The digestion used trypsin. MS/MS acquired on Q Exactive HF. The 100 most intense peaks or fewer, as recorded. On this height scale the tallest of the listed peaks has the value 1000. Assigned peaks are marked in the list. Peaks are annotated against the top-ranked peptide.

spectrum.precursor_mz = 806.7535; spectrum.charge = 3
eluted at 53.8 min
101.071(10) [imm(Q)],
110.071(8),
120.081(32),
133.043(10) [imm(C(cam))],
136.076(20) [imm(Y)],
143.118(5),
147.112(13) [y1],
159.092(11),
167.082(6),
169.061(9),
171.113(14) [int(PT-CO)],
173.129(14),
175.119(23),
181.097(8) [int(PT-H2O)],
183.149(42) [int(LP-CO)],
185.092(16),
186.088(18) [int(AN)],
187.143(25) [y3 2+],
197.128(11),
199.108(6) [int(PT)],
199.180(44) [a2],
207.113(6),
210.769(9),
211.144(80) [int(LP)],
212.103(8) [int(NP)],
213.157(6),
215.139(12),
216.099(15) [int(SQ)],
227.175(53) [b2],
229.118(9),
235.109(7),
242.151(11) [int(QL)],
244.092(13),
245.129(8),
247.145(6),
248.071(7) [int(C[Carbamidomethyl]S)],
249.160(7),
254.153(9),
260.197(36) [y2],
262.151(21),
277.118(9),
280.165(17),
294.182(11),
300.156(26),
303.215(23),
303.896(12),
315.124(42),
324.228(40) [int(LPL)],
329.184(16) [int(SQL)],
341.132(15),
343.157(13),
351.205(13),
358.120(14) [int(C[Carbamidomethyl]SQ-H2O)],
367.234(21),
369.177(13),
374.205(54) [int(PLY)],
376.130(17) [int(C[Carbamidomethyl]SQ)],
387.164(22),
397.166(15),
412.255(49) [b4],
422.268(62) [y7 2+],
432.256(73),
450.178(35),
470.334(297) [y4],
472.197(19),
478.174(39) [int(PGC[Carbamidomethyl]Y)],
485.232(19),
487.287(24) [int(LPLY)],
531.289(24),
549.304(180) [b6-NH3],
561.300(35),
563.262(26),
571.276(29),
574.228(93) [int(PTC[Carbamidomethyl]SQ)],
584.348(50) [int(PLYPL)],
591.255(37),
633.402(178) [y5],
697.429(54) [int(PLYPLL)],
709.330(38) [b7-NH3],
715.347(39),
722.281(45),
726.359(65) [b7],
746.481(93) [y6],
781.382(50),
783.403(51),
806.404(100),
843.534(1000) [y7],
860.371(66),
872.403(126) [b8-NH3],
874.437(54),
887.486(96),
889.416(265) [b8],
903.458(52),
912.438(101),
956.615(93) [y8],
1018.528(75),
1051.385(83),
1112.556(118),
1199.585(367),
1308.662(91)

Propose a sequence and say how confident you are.
LLANPGC[Carbamidomethyl]YPTC[Carbamidomethyl]SQLPLYPLLK
ID confidence: high

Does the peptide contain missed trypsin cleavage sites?
No.

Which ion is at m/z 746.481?
The signal at m/z 746.481 corresponds to y6, namely the last 6 residues (LYPLLK), charge 1+.